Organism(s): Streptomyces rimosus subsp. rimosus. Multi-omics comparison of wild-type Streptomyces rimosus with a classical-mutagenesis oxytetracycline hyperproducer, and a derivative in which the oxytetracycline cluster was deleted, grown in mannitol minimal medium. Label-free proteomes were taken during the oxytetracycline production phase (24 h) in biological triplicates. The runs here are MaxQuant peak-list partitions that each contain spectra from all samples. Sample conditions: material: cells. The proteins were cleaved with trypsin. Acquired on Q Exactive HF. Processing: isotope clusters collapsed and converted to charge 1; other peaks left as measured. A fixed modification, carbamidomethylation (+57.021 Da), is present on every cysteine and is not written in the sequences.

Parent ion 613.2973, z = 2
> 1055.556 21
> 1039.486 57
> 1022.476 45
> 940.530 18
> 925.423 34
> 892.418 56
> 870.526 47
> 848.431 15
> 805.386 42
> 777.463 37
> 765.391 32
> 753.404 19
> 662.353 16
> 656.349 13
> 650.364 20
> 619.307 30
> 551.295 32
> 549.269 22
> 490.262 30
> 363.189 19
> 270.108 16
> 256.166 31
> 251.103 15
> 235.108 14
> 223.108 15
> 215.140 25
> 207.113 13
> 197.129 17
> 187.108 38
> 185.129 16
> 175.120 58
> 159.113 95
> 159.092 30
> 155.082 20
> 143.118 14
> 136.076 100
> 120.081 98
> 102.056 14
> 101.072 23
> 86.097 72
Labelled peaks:
175.12,y1 +R
490.26,y4 +TVD
619.31,y5 +E
805.39,y6 +W
892.42,y7 +S
1039.49,y8 +F
187.11,b2 +SV
159.11,a2
207.11,internal FS-CO
235.11,internal FS
102.06,imm. E
120.08,imm. F
159.09,imm. W
ID: SVFSWETVDR
Reliability: 99%
Not ruled out: none
PTMs: none
Calculated mass: 1224.5775 Da
Mass error: +2.1 ppm
Matched intensity: 43%
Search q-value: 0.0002
Source protein: 27 kDa antigen Cfp30B (SRIMR7_35400, A0ABY3ZBA5)
Residues: 157-166
Taxon: Streptomyces rimosus
Neutral mass: 1224.580 Da
Residues the ladder does not order: S1-V2, T7-D9